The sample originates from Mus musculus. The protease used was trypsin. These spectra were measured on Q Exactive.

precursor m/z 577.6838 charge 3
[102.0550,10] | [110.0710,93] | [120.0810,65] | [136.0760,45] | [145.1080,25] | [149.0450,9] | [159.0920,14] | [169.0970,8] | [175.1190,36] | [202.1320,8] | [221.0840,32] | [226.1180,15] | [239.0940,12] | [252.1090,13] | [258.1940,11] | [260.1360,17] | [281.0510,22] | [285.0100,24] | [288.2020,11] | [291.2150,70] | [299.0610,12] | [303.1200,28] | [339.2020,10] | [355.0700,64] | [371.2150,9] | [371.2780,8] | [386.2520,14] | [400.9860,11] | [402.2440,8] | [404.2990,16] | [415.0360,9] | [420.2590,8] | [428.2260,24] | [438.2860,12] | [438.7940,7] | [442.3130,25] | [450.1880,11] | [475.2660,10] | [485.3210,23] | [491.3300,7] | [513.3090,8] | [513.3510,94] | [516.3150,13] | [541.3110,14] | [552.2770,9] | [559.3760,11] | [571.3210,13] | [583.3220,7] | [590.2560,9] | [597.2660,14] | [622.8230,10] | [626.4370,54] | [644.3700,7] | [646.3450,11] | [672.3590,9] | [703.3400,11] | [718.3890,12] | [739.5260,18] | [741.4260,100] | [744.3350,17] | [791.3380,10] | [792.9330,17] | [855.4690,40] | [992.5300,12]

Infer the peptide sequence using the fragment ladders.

Precursor (3+) at m/z 577.6838: neutral mass 1730.030 Da.

Starting from water plus a proton (19.018), the y series reads from the C-terminus:
y1 175.1190: +156.1012 = R
y? 516.3150: +341.1960 = a stretch that the mass alone does not identify
y? 644.3700: +128.0550 = Q
y? 741.4260: +97.0560 = P
y? 855.4690: +114.0430 = N
y? 992.5300: +137.0610 = H
Last y ion to whole peptide (MH+): 738.51 = a stretch that the mass alone does not identify

b series read N-terminus first; origin at a proton (1.007):
b1 258.1940: +257.1867 = L/I with the terminal +144.10
b2 371.2780: +113.0840 = L/I
b3 442.3130: +71.0350 = A
b4 513.3510: +71.0380 = A
b5 626.4370: +113.0860 = L/I
b6 739.5260: +113.0890 = L/I

Result: (itraq4)-LLAALLHNPQ[gap 341.1960]R, incomplete where a mass is shown. L stands for leucine or isoleucine, which have the same mass.

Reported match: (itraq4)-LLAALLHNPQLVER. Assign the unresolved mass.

LVE weighs 341.195, for the gap of 341.1960.
Total: 1730.032 Da calculated, 1730.030 Da from the precursor.

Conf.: 0.99
Peak identities: immonium E 102.06, immonium H 110.07, intact tag 145.11, y1 175.12, b1 258.19, internal-PQL 339.20, y6++ 371.22, b2 371.28, b7++ 438.79, b3 442.31, b4 513.35, y4 516.32, b5 626.44, y5 644.37, b6 739.53, y6 741.43, y7 855.47, y8 992.53